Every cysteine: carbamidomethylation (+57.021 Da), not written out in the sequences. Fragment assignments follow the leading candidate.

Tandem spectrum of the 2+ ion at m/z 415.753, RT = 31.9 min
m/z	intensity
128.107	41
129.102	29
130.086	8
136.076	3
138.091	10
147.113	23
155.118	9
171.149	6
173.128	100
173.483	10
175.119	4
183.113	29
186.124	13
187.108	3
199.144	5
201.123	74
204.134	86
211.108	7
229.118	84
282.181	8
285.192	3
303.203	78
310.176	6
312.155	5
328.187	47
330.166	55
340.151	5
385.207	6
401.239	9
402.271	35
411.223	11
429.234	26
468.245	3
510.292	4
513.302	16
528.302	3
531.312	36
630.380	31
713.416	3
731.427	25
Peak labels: 173.128: a2+ | 204.134: y2+ | 229.118: internal VE | 303.203: y3+ | 201.123: b2+ | 330.166: internal TVE | 328.187: internal VEV | 531.312: y5+ | 402.271: y4+ | 630.380: y6+ | 129.102: y1-H2O+ | 183.113: b2-H2O+ | 429.234: b4+ | 731.427: y7+ | 147.113: y1+ | 513.302: y5-H2O+ | 186.124: y2-H2O+ | 411.223: b4-H2O+ | 401.239: a4+ | 130.086: y1-NH3+ | 282.181: b3-H2O+ | 211.108: internal VE-H2O | 310.176: internal VEV-H2O | 171.149: internal VV-CO | 385.207: internal EVVG | 312.155: internal TVE-H2O | 199.144: internal VV | 510.292: b5-H2O+ | 285.192: y3-H2O+ | 187.108: y2-NH3+ | 713.416: y7-H2O+ | 528.302: b5+
Suggested sequence: VTVEVVGK
Confidence: 0.99
PTMs: none
Elemental formula: C37H67N9O12
Cleavages seen: 7 of 7
Protein: Endoribonuclease Dicer (DICER1, Q9UPY3)
Location: 1880-1887
Order not shown by the fragments: none

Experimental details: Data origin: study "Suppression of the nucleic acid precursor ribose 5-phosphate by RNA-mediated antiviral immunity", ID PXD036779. Source species: Homo sapiens. Proteins were proteolysed with trypsin. Tandem mass spectra were obtained on Orbitrap Fusion.